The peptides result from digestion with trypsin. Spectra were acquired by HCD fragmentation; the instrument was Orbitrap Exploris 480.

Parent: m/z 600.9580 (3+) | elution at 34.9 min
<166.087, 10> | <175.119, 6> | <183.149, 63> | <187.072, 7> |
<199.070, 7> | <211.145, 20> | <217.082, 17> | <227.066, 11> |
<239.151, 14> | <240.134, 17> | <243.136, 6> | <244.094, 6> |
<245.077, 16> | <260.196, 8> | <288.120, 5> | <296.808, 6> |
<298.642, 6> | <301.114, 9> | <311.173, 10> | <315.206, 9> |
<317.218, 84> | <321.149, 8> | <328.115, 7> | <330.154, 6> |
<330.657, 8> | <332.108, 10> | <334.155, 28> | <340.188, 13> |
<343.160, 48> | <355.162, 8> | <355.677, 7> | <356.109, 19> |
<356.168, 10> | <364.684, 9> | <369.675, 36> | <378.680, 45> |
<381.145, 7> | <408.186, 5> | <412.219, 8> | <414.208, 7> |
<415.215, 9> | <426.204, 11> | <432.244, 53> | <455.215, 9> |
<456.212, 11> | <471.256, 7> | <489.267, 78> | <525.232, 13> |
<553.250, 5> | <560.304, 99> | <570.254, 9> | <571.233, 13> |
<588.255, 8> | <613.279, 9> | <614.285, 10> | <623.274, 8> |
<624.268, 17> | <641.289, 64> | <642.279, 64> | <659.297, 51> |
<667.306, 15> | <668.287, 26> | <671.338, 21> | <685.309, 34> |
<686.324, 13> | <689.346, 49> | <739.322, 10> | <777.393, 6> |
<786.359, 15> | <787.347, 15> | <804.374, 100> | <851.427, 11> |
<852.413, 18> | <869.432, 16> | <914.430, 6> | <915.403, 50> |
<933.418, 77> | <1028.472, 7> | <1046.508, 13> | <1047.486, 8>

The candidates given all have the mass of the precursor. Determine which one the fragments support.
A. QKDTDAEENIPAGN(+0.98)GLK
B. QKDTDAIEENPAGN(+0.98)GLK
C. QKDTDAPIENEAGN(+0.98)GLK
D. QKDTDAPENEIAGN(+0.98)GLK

Option C. The counts of b and y ions that match are 9 for A, 9 for B, 12 for C and 10 for D.

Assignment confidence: very strong, 99%
Labelled peaks:
- PI-CO internal, 183.149
- DA internal, 187.072
- DT-H2O internal, 199.070
- PI internal, 211.145
- DT internal, 217.082
- b_2-H2O, 239.151
- b_2-NH3, 240.134
- IE internal, 243.136
- EN internal, 244.094
- y_2, 260.196
- TDA internal, 288.120
- AGN(+0.98)G internal, 301.114
- y_3, 317.218
- b_6-H2O++, 321.149
- b_6++, 330.154
- DTD internal, 332.108
- PIE internal, 340.188
- GN(+0.98)GL internal, 343.160
- b_3-NH3, 355.162
- b_7-H2O++, 369.675
- b_7++, 378.680
- y_4-NH3, 415.215
- y_4, 432.244
- b_4-NH3, 456.212
- y_5, 489.267
- y_6, 560.304
- b_5-H2O, 570.254
- b_5-NH3, 571.233
- b_5, 588.255
- b_6-H2O, 641.289
- b_6-NH3, 642.279
- b_6, 659.297
- y_7-H2O, 671.338
- b_13++, 685.309
- y_7, 689.346
- b_7-NH3, 739.322
- y_8-NH3, 786.359
- b_8-H2O, 851.427
- b_8-NH3, 852.413
- b_8, 869.432
- y_9-H2O, 914.430
- y_9-NH3, 915.403